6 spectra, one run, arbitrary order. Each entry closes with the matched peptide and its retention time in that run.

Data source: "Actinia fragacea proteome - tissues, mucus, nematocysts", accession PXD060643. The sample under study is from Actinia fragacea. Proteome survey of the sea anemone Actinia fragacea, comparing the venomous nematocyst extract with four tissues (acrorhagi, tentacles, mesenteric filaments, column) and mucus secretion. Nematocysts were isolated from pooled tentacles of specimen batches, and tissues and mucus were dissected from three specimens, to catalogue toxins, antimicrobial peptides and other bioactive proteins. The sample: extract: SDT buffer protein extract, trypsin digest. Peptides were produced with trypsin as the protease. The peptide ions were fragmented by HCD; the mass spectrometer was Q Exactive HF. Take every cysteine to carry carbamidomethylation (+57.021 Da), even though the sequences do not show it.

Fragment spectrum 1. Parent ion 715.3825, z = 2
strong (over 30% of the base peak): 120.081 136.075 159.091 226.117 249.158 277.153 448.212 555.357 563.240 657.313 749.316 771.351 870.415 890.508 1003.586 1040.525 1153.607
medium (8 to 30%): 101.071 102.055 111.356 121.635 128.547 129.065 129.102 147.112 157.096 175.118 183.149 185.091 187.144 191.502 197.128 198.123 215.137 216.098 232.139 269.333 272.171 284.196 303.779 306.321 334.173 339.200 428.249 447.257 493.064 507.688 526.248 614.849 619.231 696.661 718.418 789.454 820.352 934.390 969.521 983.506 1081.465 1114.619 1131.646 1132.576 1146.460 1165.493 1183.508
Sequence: YIIGLVNPQCPR
Confidence: very high, 99%
Peak annotations:
imm. Q: 101.071
imm. Y: 136.075
y1: 175.118
a2: 249.158
y2: 272.171
b2: 277.153
internal IIG: 284.196
b4: 447.257
y5: 657.313
y6: 771.351
y7: 870.415
y8: 983.506
y9: 1040.525
y10: 1153.607
Eluted at 50.0 min

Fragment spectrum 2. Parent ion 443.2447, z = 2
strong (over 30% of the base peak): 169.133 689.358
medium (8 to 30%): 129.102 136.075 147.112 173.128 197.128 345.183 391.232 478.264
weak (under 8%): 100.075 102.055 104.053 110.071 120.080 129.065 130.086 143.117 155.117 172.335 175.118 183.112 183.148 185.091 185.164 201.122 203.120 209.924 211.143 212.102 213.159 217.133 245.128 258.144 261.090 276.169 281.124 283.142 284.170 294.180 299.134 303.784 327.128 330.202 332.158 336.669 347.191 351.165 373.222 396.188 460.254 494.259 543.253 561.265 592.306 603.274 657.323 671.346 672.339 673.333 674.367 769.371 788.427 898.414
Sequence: PVPNSPFK
Confidence: high, 90%
Peak annotations:
imm. F: 120.080
y1-H2O: 129.102
y1-NH3: 130.086
y1: 147.112
a2: 169.133
internal SP: 185.091
b2: 197.128
internal PN: 212.102
internal PF-CO: 217.133
internal PF: 245.128
b3-H2O: 276.169
internal PNS-H2O: 281.124
b3: 294.180
internal PNS: 299.134
internal SPF: 332.158
y6-NH3²⁺: 336.669
y6²⁺: 345.183
y3-H2O: 373.222
y3: 391.232
internal PNSP: 396.188
y4-H2O: 460.254
y4: 478.264
internal PNSPF: 543.253
b6: 592.306
y6-H2O: 671.346
y6: 689.358
y7: 788.427
Eluted at 26.6 min

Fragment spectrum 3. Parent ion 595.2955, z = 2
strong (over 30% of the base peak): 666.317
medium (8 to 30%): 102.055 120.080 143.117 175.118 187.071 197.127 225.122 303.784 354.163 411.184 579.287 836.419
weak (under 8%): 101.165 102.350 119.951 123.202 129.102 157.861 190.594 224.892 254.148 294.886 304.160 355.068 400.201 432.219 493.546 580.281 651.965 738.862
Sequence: [Gln->pyro-Glu]-QLEGISFQER
Confidence: very high, 99%
Peak annotations:
imm. E: 102.055
imm. F: 120.080
y1: 175.118
internal EG: 187.071
a2: 197.127
b2: 225.122
y2: 304.160
b3: 354.163
b4: 411.184
y3: 432.219
y4: 579.287
y5: 666.317
y7: 836.419
Eluted at 61.5 min

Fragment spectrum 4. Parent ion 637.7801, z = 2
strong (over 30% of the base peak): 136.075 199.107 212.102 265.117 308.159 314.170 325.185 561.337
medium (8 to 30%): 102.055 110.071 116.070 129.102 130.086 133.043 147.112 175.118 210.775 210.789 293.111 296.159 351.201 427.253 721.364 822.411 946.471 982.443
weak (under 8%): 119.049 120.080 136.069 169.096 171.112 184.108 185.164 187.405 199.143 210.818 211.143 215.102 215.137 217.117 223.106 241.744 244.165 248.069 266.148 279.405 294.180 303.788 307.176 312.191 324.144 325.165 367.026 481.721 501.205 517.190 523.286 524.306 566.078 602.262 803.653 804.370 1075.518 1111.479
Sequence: YECTCPIGFK
Confidence: very high, 99%
Peak annotations:
imm. E: 102.055
imm. F: 120.080
y1-H2O: 129.102
y1-NH3: 130.086
imm. C(cam): 133.043
imm. Y: 136.075
y1: 147.112
a2: 265.117
b2: 293.111
y2: 294.180
y3: 351.201
y5: 561.337
y6: 721.364
y7: 822.411
y8: 982.443
y9: 1111.479
Eluted at 35.2 min

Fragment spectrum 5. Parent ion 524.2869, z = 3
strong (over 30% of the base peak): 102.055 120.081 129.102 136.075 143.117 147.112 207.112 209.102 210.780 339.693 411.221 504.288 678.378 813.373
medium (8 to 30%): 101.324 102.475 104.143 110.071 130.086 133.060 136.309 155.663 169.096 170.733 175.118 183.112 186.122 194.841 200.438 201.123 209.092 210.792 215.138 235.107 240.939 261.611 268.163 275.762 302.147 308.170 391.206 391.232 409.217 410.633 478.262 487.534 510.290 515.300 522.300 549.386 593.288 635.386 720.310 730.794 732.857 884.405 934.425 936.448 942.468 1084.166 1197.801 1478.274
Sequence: AHVTIIEEPAVYTK
Confidence: very high, 99%
Peak annotations:
imm. E: 102.055
imm. H: 110.071
y1-H2O: 129.102
y1-NH3: 130.086
imm. Y: 136.075
y1: 147.112
b2: 209.102
internal PAV: 268.163
b3: 308.170
y6²⁺: 339.693
b4-H2O: 391.206
b4: 409.217
y3: 411.221
b5-H2O: 504.288
y4: 510.290
b5: 522.300
b6: 635.386
y6: 678.378
Eluted at 35.9 min

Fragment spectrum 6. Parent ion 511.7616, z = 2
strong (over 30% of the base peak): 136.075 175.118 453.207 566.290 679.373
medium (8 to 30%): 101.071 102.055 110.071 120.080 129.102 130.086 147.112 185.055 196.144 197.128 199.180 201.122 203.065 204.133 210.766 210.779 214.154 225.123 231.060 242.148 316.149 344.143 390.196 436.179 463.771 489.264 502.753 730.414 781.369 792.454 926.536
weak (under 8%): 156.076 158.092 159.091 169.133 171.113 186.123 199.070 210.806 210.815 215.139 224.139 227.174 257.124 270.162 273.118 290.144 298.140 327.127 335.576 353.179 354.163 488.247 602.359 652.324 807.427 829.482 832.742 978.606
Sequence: DDILLYDR
Confidence: very high, 99%
Peak annotations:
imm. Y: 136.075
y1-NH3: 158.092
y1: 175.118
internal IL-CO: 199.180
a2: 203.065
internal IL: 227.174
b2: 231.060
y2-NH3: 273.118
y2: 290.144
a3: 316.149
b3: 344.143
y3-NH3: 436.179
y3: 453.207
parent-H2O²⁺: 502.753
y4: 566.290
y5: 679.373
y6: 792.454
Eluted at 46.0 min